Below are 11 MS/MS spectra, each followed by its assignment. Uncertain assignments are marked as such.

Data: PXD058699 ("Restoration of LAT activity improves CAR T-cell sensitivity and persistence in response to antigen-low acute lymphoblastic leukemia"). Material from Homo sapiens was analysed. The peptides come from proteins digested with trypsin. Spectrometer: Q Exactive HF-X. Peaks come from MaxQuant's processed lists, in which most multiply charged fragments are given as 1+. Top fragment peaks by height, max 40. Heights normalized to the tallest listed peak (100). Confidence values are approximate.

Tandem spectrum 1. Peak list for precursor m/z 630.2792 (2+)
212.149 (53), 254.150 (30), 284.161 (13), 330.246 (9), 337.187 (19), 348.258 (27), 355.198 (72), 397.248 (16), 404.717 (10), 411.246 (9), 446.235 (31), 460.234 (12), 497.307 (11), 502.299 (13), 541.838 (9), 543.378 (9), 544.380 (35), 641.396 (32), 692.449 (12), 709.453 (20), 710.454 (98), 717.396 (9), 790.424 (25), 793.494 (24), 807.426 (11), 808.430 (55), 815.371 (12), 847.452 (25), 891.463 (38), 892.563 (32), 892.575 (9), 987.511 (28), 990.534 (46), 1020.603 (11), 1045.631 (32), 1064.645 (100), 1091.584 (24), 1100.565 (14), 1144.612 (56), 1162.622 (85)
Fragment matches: 790.424 [y8], 847.452 [y9], 987.511 [y11-H3PO4]
Peptide: SSS(+79.97)AGGTSAVEVK, probability 60% / S(+79.97)SSAGGTSAVEVK, probability 15% / SS(+79.97)SAGGTSAVEVK, probability 15%
Source protein: DNA-binding protein RFX7 (RFX7, Q2KHR2)
Residues: 526-538

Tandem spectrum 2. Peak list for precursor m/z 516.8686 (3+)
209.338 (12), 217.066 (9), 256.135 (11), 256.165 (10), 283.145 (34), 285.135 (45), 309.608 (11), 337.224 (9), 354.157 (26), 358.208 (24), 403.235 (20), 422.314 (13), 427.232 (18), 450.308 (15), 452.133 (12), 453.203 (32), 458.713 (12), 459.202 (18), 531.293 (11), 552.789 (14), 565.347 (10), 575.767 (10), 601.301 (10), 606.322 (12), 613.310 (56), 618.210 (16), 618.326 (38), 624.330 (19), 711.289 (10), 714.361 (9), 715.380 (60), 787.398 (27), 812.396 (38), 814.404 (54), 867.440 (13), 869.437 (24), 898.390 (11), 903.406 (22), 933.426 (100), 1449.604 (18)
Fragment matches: 285.135 [b2], 309.608 [b5-H2O^2], 354.157 [b3-H3PO4], 358.208 [y3], 427.232 [y4-H3PO4], 452.133 [b3], 613.310 [y5-H3PO4], 618.210 [b5-H2O], 711.289 [y5], 714.361 [y6-H3PO4]
Peptide: FHS(+79.97)PSTTWS(+79.97)PNK, probability 98%
Molecular formula: C63H91N17O25P2
Source protein: Protein SCAF11 (SCAF11, Q99590)
Residues: 794-805

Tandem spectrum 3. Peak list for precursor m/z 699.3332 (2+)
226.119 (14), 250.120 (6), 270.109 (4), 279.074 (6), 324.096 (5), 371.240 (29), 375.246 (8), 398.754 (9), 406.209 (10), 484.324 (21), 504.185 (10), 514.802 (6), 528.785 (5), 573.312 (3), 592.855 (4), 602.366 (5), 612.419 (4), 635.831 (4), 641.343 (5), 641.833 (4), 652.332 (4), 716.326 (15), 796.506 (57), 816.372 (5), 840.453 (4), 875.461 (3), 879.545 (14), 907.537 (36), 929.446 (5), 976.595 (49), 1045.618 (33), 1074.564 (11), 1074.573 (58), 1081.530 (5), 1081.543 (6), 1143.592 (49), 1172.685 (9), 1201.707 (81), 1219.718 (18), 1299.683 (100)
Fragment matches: 226.119 [b3-H3PO4], 279.074 [int. PT(+79.97)], 324.096 [b3], 371.240 [y3], 398.754 [y7^2], 484.324 [y4], 504.185 [b5-H3PO4], 528.785 [y9-H2O^2], 612.419 [y5], 796.506 [y7], 816.372 [b8-H3PO4], 879.545 [y8-H3PO4], 929.446 [b9-H3PO4], 976.595 [y9-H3PO4], 1074.573 [y9], 1143.592 [y10-H3PO4]
Peptide: GVS(+79.97)PT(+79.97)PSKIPVR, probability 99%
Molecular formula: C55H98N16O22P2
Source protein: Tastin (TROAP, Q12815)
Residues: 14-25

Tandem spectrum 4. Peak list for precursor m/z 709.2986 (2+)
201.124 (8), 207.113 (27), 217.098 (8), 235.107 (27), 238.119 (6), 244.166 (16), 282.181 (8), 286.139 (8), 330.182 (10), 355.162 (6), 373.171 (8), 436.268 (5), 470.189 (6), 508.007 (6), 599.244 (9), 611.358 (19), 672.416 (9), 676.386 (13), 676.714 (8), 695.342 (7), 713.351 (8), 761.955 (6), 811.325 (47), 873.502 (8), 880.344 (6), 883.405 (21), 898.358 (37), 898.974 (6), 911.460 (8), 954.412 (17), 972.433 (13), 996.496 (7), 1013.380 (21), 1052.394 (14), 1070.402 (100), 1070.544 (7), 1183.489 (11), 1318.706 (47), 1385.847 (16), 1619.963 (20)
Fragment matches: 201.124 [int. SI], 207.113 [a2], 217.098 [b2-H2O], 235.107 [b2], 244.166 [y2], 286.139 [int. IGD], 330.182 [b3-H2O], 373.171 [int. SIGD], 599.244 [y5], 713.351 [y7-H3PO4], 811.325 [y7], 880.344 [y8-H2O], 898.358 [y8], 972.433 [y10-H3PO4], 1013.380 [y9], 1052.394 [y10-H2O], 1070.402 [y10], 1183.489 [y11]
Peptide: FSIGDSPDSST(+79.97)PK, probability 60% / FSIGDSPDS(+79.97)STPK, probability 20% / FSIGDSPDSS(+79.97)TPK, probability 15%
Source protein: G2 and S phase-expressed protein 1 (GTSE1, Q9NYZ3)
Residues: 475-487

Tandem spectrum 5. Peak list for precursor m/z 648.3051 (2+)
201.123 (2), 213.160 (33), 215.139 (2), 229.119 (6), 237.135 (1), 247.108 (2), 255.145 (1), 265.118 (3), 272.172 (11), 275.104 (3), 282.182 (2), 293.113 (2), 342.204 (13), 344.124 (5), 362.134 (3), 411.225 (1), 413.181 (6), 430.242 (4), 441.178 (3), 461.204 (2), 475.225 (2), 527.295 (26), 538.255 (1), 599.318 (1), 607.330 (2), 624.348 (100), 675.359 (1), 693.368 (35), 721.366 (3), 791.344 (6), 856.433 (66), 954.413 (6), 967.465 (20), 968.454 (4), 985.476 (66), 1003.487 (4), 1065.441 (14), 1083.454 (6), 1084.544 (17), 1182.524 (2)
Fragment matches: 201.123 [int. VE-CO], 213.160 [b2], 229.119 [int. VE], 255.145 [y2-NH3], 265.118 [int. EY-CO], 272.172 [y2], 275.104 [int. EY-H2O], 293.113 [int. EY], 342.204 [b3], 430.242 [y4], 527.295 [y5], 599.318 [p-H3PO4^2], 624.348 [y6], 693.368 [y7-H3PO4], 791.344 [y7], 856.433 [y8-H3PO4], 954.413 [y8], 985.476 [y9-H3PO4], 1065.441 [y9-H2O], 1083.454 [y9], 1084.544 [y10-H3PO4], 1182.524 [y10]
Peptide: IVEYS(+79.97)PPSAPR, probability 99%
Molecular formula: C55H87N14O20P
Source protein: Bromodomain-containing protein 1 (BRD1, O95696)
Residues: 124-134

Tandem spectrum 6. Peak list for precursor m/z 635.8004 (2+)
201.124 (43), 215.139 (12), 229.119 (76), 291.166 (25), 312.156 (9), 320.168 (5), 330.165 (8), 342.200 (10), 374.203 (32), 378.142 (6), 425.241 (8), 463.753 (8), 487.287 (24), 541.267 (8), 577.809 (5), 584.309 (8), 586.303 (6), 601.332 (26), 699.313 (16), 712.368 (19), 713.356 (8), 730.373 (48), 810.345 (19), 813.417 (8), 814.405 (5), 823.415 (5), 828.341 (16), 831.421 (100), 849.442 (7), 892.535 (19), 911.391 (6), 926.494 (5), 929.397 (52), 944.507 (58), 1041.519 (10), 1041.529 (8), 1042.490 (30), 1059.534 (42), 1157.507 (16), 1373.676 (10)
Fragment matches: 201.124 [a2], 215.139 [int. LT], 229.119 [b2], 291.166 [y3], 312.156 [int. DLT-H2O], 330.165 [int. DLT], 342.200 [b3], 374.203 [y4-H3PO4], 425.241 [b4-H2O], 487.287 [y5-H3PO4], 601.332 [y6-H3PO4], 699.313 [y6], 730.373 [y7-H3PO4], 810.345 [y7-H2O], 828.341 [y7], 831.421 [y8-H3PO4], 911.391 [y8-H2O], 929.397 [y8], 944.507 [y9-H3PO4], 1042.490 [y9], 1059.534 [y10-H3PO4], 1157.507 [y10]
Peptide: LDLTENLT(+79.97)GSK, probability 90% / LDLTENLTGS(+79.97)K, probability 10%
Molecular formula: C50H88N13O23P
Source protein: Proliferation marker protein Ki-67 (MKI67, P46013)

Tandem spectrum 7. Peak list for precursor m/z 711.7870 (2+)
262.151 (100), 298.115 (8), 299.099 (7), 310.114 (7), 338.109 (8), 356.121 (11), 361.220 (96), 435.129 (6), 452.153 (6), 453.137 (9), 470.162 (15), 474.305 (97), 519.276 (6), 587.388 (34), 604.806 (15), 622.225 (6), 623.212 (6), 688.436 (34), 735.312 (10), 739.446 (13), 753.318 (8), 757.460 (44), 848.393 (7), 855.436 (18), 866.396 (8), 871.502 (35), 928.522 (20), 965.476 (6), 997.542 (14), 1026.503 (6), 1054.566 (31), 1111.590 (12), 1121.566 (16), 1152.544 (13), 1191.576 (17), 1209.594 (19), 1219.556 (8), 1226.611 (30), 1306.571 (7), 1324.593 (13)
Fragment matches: 262.151 [y2], 299.099 [b4-H3PO4], 356.121 [b5-H3PO4], 361.220 [y3], 470.162 [b6-H3PO4], 474.305 [y4], 587.388 [y5], 688.436 [y6], 757.460 [y7-H3PO4], 855.436 [y7], 871.502 [y8-H3PO4], 928.522 [y9-H3PO4], 1026.503 [y9], 1152.544 [y11-H3PO4]
Peptide: DGGS(+79.97)GNS(+79.97)TIIVSR, probability 95%
Molecular formula: C50H89N17O27P2
Source protein: E3 ubiquitin-protein ligase HUWE1 (HUWE1, Q7Z6Z7)
Residues: 2359-2371

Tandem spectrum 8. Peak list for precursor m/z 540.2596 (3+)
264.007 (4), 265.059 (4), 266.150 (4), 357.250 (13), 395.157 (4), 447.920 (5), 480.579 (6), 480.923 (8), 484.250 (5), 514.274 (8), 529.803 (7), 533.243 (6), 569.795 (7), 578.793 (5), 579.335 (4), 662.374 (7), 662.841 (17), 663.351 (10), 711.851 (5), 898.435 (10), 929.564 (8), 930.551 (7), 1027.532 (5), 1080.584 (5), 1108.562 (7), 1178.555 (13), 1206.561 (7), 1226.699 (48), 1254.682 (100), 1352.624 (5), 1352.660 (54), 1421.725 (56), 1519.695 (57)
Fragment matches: 266.150 [b3-H3PO4], 357.250 [y3], 514.274 [y8^2], 529.803 [y9-H3PO4^2], 578.793 [y9^2], 579.335 [y10-H3PO4^2], 662.841 [y11-H3PO4^2], 929.564 [y8-H3PO4], 1027.532 [y8], 1421.725 [y12-H3PO4], 1519.695 [y12]
Peptide: VPS(+79.97)VESLFRS(+79.97)PIK, probability 90% / VPS(+79.97)VES(+79.97)LFRSPIK, probability 10%
Molecular formula: C67H113N17O25P2
Source protein: Golgin subfamily A member 4 (GOLGA4, Q13439)
Residues: 69-81

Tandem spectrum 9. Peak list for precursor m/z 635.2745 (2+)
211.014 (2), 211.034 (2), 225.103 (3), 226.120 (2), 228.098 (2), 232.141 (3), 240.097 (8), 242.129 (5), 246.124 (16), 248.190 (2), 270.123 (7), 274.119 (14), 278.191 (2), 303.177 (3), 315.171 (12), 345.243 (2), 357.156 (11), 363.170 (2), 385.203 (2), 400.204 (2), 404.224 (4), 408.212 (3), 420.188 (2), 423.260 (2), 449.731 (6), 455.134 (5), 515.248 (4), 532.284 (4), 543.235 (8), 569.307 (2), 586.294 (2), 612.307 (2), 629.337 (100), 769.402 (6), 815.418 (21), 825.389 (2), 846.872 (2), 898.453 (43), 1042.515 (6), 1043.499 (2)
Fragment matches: 226.120 [int. PQ], 232.141 [y2], 246.124 [a2], 274.119 [b2], 303.177 [y3], 315.171 [y6^2], 357.156 [b3-H3PO4], 404.224 [y4], 408.212 [y7^2], 449.731 [y8-H3PO4^2], 455.134 [b3], 532.284 [y5], 543.235 [b4-H3PO4], 612.307 [y6-NH3], 629.337 [y6], 815.418 [y7], 898.453 [y8-H3PO4]
Peptide: SWT(+79.97)WPQTAGR, probability 99%
Molecular formula: C54H77N16O18P
Source protein: Small ribosomal subunit protein uS11m (MRPS11, P82912)
Residues: 14-23

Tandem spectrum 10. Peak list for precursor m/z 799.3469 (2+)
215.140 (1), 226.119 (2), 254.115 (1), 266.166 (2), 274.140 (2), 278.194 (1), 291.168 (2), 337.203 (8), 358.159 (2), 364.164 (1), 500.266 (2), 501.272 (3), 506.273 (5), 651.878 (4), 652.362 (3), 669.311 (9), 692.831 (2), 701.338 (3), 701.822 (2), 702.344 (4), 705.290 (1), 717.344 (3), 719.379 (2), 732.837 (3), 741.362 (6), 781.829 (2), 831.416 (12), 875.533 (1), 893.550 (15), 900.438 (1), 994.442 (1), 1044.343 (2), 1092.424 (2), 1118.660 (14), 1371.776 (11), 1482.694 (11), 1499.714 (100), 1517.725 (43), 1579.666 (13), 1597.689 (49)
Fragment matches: 506.273 [y4], 669.311 [b7-H3PO4], 705.290 [y12-NH3^2], 717.344 [y6-NH3], 831.416 [y7], 900.438 [y8-H3PO4], 994.442 [b10-H3PO4], 1092.424 [b10], 1597.689 [p]
Peptide: GNQSGRS(+79.97)PNNPFSR, probability 55% / GNQS(+79.97)GRSPNNPFSR, probability 5%

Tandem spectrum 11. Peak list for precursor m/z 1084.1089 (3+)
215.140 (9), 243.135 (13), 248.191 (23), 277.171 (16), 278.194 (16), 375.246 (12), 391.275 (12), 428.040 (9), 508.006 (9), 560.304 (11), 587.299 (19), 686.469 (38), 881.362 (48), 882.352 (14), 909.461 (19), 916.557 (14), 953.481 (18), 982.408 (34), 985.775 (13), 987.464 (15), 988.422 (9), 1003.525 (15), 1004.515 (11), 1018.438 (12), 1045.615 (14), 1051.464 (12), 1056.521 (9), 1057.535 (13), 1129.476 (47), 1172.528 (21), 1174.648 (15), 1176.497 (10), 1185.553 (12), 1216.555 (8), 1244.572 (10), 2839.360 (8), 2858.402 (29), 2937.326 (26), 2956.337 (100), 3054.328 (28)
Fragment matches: no assignments
Peptide: none found